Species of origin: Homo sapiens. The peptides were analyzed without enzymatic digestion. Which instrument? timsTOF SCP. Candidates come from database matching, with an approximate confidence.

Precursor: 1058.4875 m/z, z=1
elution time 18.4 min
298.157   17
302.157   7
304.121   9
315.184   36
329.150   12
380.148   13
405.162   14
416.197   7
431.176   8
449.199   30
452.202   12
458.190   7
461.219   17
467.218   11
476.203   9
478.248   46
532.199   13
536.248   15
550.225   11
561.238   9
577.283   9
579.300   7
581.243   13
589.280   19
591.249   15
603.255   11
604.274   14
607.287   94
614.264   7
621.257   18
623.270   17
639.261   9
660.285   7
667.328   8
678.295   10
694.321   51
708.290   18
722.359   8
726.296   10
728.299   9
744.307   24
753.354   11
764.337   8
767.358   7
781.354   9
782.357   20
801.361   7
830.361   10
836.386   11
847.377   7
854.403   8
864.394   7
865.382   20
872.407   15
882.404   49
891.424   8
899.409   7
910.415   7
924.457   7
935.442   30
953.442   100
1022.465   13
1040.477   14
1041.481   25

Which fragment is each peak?
| m/z | ion |
|---|---|
| 304.121 | ESS internal |
| 315.184 | b2+ |
| 380.148 | YES internal |
| 405.162 | ESST internal |
| 452.202 | y5+ |
| 478.248 | b3+ |
| 579.300 | a4+ |
| 581.243 | y6+ |
| 589.280 | b4-H2O+ |
| 607.287 | b4+ |
| 694.321 | b5+ |
| 726.296 | y7-H2O+ |
| 744.307 | y7+ |
| 753.354 | a6+ |
| 764.337 | b6-NH3+ |
| 781.354 | b6+ |
| 854.403 | y8-H2O+ |
| 864.394 | b7-H2O+ |
| 865.382 | b7-NH3+ |
| 872.407 | y8+ |
| 882.404 | b7+ |
| 935.442 | b8-H2O+ |
| 953.442 | b8+ |
| 1040.477 | p-H2O+ |

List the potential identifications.
WKYESSTAS, 0.99